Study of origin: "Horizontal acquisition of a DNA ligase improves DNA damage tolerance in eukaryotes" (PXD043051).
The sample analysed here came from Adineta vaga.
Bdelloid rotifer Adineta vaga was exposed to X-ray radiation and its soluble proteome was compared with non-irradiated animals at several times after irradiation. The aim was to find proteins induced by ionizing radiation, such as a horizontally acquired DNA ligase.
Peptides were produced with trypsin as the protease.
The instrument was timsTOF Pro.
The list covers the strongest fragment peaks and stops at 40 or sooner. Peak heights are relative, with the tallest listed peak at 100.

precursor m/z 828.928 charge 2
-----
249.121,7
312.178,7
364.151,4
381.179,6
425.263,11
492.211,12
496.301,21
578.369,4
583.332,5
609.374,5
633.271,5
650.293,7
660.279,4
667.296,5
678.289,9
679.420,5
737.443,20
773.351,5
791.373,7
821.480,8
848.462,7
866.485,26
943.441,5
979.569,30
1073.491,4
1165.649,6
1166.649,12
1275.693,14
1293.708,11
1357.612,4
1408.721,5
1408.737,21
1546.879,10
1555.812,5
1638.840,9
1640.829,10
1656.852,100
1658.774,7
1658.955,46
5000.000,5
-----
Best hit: TFDQWLEQIALHR (confident, 99%)
Calculated monoisotopic mass: 1655.8420 Da
Bonds covered: 10 of 12
Measured neutral mass: 1655.841 Da
Fragment ions: 312.178 [y2], 425.263 [y3], 496.301 [y4], 737.443 [y6], 866.485 [y7], 979.569 [y8], 1165.649 [y9], 583.332 [y9++], 1293.708 [y10], 1408.737 [y11], 1555.812 [y12], 249.121 [b2], 364.151 [b3], 492.211 [b4], 678.289 [b5], 791.373 [b6], 1275.693 [y10-H2O], 660.279 [b5-H2O], 650.293 [a5], 1656.852 [prec]